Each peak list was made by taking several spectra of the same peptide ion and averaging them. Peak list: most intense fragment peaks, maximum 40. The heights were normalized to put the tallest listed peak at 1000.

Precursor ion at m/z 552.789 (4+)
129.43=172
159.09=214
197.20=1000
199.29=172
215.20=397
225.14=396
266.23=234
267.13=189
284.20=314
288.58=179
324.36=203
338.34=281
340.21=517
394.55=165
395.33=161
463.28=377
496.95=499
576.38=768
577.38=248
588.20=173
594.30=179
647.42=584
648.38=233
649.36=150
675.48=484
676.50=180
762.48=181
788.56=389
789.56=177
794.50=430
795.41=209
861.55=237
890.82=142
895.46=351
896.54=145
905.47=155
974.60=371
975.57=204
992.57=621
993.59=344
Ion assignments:
215.20	a2
266.23	y2-H2O
284.20	y2
324.36	y5²⁺
340.21	b3-H2O
496.95	y8²⁺
576.38	y4
577.38	y4+i
647.42	y5
648.38	y5+i
794.50	y6
795.41	y6+i
890.82	y15²⁺
895.46	y7
896.54	y7+i
974.60	y8-H2O or y17-H2O²⁺
992.57	y8
993.59	y8+i
Putative peptide: ELDAPVEHIVLPTFAYEHK 0.90
Mods: none
Elemental formula: C103H154N24O30
Monoisotopic mass: 2207.1263 Da
Share of listed intensity explained: 53%
Cleavages seen: 7 of 18
Residues whose order the peaks leave open: E1-A4, P5-L11, Y16-E17, H18-K19

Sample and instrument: The sample originates from Zea mays. Ions fragmented via HCD. Low-resolution MS/MS; allow 0.5 m/z on fragment masses.